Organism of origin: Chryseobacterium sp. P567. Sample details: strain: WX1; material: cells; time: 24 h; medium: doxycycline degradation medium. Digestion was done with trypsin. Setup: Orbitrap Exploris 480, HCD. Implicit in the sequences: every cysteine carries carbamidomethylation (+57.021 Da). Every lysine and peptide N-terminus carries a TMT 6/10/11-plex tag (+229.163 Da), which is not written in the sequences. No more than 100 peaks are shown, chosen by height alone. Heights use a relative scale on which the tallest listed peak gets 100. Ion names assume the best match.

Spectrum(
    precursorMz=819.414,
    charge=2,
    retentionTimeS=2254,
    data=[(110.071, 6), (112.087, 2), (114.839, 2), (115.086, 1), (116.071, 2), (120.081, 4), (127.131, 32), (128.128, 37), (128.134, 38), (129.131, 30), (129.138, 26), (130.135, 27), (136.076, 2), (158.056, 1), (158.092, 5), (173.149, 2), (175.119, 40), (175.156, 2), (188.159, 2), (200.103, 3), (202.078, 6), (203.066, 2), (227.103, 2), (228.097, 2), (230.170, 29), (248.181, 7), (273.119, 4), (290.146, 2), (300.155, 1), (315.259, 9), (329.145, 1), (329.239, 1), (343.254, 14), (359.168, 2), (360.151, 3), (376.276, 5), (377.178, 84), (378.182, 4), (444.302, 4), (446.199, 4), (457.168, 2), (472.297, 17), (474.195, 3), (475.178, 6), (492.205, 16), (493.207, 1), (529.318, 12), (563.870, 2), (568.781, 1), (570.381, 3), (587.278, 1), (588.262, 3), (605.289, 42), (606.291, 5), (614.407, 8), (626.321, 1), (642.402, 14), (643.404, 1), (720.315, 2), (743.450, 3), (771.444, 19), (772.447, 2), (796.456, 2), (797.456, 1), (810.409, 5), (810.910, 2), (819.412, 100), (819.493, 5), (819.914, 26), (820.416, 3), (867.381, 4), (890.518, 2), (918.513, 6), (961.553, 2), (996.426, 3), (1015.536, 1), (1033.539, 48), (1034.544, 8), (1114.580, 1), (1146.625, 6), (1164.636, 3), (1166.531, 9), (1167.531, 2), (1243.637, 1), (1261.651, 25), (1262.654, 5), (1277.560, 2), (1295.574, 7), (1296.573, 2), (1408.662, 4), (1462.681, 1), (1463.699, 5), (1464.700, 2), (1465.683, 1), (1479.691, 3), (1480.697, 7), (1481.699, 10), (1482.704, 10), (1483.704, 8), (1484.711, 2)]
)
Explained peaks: 175.119 = y1 +R, 290.146 = y2 +D, 377.178 = y3 +S, 492.205 = y4 +N(deam), 605.289 = y5 +L, 720.315 = y6 +D, 867.381 = y7 +F, 996.426 = y8 +E, 1166.531 = y10 +GI, 1295.574 = y11 +E, 343.254 = b1 +L, 472.297 = b2 +E, 529.318 = b3 +G, 642.402 = b4 +I, 771.444 = b5 +E, 918.513 = b6 +F, 1033.539 = b7 +D, 1146.625 = b8 +L, 1261.651 = b9 +N(deam), 1463.699 = b11 +SD, 158.092 = y1-17, 273.119 = y2-17, 359.168 = y3-18, 360.151 = y3-17, 474.195 = y4-18, 475.178 = y4-17, 587.278 = y5-18, 588.262 = y5-17, 1277.560 = y11-18, 1015.536 = b7-18, 1243.637 = b9-18, 315.259 = a1, 444.302 = a2, 614.407 = a4, 743.450 = a5, 890.518 = a6, 810.409 = p-18^2+, 819.412 = p^2+, 203.066 = N(deam)S internal, 300.155 = EGI internal, 112.087 = R-17 immonium, 120.081 = F immonium, 230.170 = tag ion, 127.131 = tag reporter, 128.128 = tag reporter, 128.134 = tag reporter, 129.131 = tag reporter, 129.138 = tag reporter, 130.135 = tag reporter, 378.182 = y3 M+1, 493.207 = y4 M+1, 606.291 = y5 M+1, 643.404 = b4 M+1, 772.447 = b5 M+1, 810.910 = p-18^2+ M+1, 819.914 = p^2+ M+1, 820.416 = p^2+ M+2, 1034.544 = b7 M+1, 1167.531 = y10 M+1, 1262.654 = b9 M+1, 1296.573 = y11 M+1, 1464.700 = b11 M+1
Peptide: LEGIEFDLN(deam)SDR (secure)
Monoisotopic mass: 1636.8147 Da | Intensity explained: 87% | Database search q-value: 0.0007 | Measured neutral mass: 1636.813 Da